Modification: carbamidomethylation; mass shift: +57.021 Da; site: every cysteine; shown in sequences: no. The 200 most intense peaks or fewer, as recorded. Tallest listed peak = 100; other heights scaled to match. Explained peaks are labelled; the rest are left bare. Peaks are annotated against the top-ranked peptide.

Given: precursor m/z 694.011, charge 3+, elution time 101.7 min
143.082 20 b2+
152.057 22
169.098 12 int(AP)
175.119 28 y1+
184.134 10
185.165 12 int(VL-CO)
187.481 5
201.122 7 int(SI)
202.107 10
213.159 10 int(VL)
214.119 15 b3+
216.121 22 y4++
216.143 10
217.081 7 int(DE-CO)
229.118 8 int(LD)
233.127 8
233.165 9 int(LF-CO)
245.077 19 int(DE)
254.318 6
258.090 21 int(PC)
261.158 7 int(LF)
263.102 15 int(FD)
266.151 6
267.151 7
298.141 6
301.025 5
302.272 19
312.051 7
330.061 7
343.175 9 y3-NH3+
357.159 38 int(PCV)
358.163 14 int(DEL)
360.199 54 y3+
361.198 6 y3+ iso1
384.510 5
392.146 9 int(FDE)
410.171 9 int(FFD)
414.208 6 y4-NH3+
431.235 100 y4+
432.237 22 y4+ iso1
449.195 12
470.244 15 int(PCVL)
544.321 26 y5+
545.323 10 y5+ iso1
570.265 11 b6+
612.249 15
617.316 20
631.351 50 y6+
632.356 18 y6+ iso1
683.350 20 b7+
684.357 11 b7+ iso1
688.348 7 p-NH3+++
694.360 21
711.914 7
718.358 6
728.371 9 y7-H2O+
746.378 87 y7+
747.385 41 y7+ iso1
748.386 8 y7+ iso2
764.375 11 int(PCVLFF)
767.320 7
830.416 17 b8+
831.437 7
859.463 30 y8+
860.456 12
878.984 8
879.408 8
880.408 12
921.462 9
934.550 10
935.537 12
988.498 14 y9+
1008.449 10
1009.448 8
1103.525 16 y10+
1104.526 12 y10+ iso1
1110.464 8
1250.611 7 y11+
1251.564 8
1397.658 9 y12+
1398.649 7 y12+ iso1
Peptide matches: {"AAAPCVLFFDELDSIAGQR": 0.99}
Calculated mass: 2079.0095 Da; Cleavages seen: 14 of 18; Species: Ectocarpus siliculosus; Precursor neutral mass: 2079.011 Da; Order taken from the database: P4-V6, G17-Q18

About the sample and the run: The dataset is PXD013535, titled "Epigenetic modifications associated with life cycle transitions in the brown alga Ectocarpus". The sample was obtained from Ectocarpus siliculosus. The sample: strain: Ec32; material: histones from isolated nuclei; extract: acid-extracted histones, SDS-PAGE gel band, protease digest. Protease used: trypsin. How were the spectra acquired? On Q Exactive HF-X, using HCD.